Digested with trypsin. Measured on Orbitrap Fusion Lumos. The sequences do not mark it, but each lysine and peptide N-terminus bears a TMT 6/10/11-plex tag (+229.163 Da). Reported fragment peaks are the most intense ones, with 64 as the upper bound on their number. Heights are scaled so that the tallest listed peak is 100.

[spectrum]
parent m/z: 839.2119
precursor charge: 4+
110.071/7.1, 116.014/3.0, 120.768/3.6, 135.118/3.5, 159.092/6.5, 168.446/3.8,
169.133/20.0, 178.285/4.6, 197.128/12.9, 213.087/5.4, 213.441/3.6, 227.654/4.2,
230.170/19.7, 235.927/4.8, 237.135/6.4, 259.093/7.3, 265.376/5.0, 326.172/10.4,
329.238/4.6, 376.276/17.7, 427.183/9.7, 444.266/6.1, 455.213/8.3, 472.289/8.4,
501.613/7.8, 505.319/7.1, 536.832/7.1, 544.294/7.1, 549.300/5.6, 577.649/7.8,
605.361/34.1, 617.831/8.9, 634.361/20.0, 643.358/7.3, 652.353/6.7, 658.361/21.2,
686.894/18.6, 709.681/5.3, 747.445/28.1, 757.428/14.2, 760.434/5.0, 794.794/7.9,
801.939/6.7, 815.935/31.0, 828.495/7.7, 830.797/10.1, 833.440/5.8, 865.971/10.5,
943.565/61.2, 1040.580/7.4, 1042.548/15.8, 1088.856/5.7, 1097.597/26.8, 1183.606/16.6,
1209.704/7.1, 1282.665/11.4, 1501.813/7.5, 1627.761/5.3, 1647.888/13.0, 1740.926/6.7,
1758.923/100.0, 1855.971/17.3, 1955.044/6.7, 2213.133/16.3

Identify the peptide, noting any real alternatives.
EKVWAHYEEQPVEEVVPVLEEK
Estimated probability: 0.99

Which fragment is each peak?
mz,ion
376.276,y(1)
505.319,y(2)
634.361,y(3)
747.445,y(4)
943.565,y(6)
472.289,y(6)++
536.832,b(5)++
1209.704,b(6)
605.361,b(6)++
686.894,b(7)++
1501.813,b(8)
815.935,b(9)++
544.294,b(9)+++
1758.923,b(10)
1855.971,b(11)
1955.044,b(12)
652.353,b(12)+++
1042.548,b(13)++
2213.133,b(14)
1740.926,b(10)-H2O
169.133,int PV-CO
197.128,int PV
259.093,int EE
326.172,int PVE
455.213,int PVEE
110.071,imm(H)
159.092,imm(W)
230.170,intact tag

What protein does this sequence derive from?
Staphylococcal nuclease domain-containing protein (A0A8C0S0J6), residues 693 to 714; it is shared, with other genes numbering 4.

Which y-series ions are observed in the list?
y1, y2, y3, y4 and y6.